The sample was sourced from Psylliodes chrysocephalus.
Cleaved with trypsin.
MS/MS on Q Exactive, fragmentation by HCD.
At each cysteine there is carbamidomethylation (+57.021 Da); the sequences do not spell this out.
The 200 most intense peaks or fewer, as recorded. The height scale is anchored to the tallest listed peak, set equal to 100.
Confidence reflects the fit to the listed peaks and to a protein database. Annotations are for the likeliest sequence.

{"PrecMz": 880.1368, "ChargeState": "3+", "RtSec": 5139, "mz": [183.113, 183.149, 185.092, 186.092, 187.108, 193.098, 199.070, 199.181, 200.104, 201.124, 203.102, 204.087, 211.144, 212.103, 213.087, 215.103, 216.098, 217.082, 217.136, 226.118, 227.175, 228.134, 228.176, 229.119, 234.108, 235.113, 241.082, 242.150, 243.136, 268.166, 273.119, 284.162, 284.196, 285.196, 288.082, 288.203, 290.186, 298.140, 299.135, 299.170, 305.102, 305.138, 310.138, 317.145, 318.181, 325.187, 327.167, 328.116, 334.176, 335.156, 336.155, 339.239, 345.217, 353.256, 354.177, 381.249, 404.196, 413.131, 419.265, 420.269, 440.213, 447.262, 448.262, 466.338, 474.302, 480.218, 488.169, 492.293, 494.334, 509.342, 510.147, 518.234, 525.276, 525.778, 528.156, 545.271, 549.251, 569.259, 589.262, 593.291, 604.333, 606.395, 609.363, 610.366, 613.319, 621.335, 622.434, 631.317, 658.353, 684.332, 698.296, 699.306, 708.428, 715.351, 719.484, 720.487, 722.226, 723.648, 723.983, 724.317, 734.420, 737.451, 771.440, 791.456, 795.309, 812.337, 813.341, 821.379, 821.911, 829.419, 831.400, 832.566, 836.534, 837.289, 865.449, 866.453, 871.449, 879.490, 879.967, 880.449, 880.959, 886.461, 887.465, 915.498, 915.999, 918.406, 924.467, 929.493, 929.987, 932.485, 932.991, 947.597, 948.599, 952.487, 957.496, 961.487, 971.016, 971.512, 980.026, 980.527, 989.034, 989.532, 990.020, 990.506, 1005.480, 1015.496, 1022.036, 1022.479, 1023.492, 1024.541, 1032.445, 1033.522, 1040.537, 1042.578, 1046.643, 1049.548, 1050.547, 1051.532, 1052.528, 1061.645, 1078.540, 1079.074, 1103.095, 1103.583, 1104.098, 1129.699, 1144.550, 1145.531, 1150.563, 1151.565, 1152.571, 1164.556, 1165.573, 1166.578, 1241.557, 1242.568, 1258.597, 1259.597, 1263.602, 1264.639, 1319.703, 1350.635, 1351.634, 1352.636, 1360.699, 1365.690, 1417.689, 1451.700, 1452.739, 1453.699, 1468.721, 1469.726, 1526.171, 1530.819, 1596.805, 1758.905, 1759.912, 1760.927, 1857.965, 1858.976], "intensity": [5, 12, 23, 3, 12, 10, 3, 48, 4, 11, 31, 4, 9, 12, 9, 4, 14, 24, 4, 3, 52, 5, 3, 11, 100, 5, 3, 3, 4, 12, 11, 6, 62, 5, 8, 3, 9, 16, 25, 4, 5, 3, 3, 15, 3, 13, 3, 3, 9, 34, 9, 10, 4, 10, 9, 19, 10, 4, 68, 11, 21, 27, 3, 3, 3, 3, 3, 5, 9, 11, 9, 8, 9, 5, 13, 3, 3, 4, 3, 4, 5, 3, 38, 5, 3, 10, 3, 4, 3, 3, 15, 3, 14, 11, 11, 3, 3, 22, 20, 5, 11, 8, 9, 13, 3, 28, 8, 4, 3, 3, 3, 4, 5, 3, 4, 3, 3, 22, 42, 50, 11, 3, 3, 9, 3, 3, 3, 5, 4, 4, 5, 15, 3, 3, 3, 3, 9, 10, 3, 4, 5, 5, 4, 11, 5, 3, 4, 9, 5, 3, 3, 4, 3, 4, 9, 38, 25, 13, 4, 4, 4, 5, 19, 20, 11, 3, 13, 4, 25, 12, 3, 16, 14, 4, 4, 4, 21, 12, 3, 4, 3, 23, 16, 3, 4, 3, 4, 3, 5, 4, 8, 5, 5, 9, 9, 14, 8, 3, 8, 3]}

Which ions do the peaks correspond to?
ion	m/z
y(2) +TN	234.108
y(3) +T	335.156
y(5) +DV	549.251
y(10)	1042.578
b(2) +LL	227.175
b(3) +G	284.196
b(4) +Y	447.262
b(6) +PN	658.353
b(7) +L	771.440
b(8) +D	886.461
b(10) +EE	1144.550
b(11) +N	1258.597
b(13) +PL	1468.721
b(17)^2	932.485
b(18)^2 +I	989.034
b(20)^2 +LD	1103.095
y(2)-H2O	216.098
y(2)-NH3	217.082
y(3)-H2O	317.145
b(11)-NH3	1241.557
b(13)-NH3	1451.700
b(18)-H2O^2	980.026
a(2)	199.181
a(4)	419.265
precursor^2	1319.703
int. PLG	268.166
int. PNL	325.187
int. LGY	334.176
int. PLK	339.239
int. PLGI	381.249
int. PNLD	440.213
int. PLGIL	494.334
int. PNLDE	569.259
int. PLKPLG	606.395
int. PLGILD	609.363
int. PNLDEE	698.296
b(2)+i	228.176
y(2)+i	235.113
a(4)+i	420.269
b(4)+i	448.262
int. PLGILD+i	610.366
int. PNLDEE+i	699.306
b(8)+i	887.465
b(17)^2+i	932.991
b(18)-H2O^2+i	980.527
b(18)^2+i	989.532
b(11)-NH3+i	1242.568
b(11)+i	1259.597
b(13)+i	1469.726

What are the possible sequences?
1) LLGYPNLDEENPLKPLGILDVTTN | firm